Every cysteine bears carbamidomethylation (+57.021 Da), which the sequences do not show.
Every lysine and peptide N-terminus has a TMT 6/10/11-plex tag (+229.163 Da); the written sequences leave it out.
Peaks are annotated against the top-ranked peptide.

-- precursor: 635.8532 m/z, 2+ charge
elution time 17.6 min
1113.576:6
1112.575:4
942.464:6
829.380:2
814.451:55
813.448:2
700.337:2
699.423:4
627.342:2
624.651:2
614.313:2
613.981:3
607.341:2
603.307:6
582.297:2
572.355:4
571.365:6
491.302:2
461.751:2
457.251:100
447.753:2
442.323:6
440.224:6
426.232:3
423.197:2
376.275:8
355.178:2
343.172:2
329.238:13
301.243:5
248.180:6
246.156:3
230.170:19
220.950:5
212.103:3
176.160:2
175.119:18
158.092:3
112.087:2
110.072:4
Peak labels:
mz,ion
175.119,y1 +R
246.156,y2 +A
457.251,y4 +PN
700.337,y6 +QD
829.380,y7 +E
942.464,y8 +L
329.238,b1 +V
442.323,b2 +L
571.365,b3 +E
699.423,b4 +Q
814.451,b5 +D
158.092,y1-NH3
343.172,y3-NH3
440.224,y4-NH3
301.243,a1
627.342,parent-NH3^2
212.103,int(PN)
112.087,R-NH3 immonium
230.170,whole tag
Best candidate: VLEQDPNAR
Posterior probability: 99%
Modified residues: only the fixed ones; Monoisotopic mass: 1269.6880 Da; Mass error: +3.0 ppm; Explained intensity: 78%; Backbone bonds with an ion: 7 of 8; Measured neutral mass: 1269.692 Da; Order taken from the database: P6-N7

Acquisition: organism=Oceanidesulfovibrio marinus. Digestion: trypsin. Spectra were acquired by HCD fragmentation; the instrument was Q Exactive Plus.